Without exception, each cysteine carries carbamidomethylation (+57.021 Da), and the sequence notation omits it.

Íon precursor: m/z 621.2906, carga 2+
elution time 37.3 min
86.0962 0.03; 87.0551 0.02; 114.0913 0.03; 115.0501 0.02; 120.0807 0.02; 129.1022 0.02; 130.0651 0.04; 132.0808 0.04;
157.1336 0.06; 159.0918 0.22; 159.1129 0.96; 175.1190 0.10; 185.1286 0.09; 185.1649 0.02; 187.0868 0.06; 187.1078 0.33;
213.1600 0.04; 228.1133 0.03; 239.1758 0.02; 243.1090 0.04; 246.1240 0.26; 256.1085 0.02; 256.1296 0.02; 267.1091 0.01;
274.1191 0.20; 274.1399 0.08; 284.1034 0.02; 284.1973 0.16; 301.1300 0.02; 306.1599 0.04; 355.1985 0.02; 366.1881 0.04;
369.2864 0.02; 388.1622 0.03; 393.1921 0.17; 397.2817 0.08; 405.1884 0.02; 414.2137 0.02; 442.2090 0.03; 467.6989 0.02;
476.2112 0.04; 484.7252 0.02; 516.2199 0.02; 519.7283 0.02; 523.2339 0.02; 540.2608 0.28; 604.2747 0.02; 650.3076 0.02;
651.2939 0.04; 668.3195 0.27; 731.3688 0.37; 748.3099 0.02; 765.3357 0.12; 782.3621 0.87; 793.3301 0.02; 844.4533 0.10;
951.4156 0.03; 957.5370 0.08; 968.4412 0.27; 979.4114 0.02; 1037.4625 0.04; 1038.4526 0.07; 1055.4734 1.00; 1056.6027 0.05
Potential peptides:
1. SVSWNQFSMR (firm, 99%)
Mods: none
Chemical formula: C54H80N16O16S
Backbone bonds with an ion: 8 of 9
Observed mass: 1240.567 Da
Order taken from the database: S1-V2
Explained peaks: Imm-N = 87.06, Imm-F = 120.08, Imm-W = 159.09, a2 = 159.11, y1 = 175.12, b2 = 187.11, int. NQ = 243.11, int. SW-CO = 246.12, int. SW-H2O = 256.11, b3-H2O = 256.13, int. SW = 274.12, b3 = 274.14, int. WN = 301.13, y2 = 306.16, int. SWN = 388.16, y3 = 393.19, b4-H2O = 442.21, y7-NH3(2+) = 476.21, y7(2+) = 484.73, int. SWNQ = 516.22, y8-NH3(2+) = 519.73, y4-NH3 = 523.23, y4 = 540.26, y5-H2O = 650.31, y5-NH3 = 651.29, y5 = 668.32, y6-NH3 = 765.34, y6 = 782.36, y7-NH3 = 951.42, y7 = 968.44, y8-H2O = 1037.46, y8-NH3 = 1038.45, y8 = 1055.47

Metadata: Source organism: Prevotella intermedia ATCC 25611 = DSM 20706. Conditions of this sample: strain: ATCC 25611. The peptides come from proteins digested with trypsin. For these measurements the instrument was Orbitrap Fusion Lumos.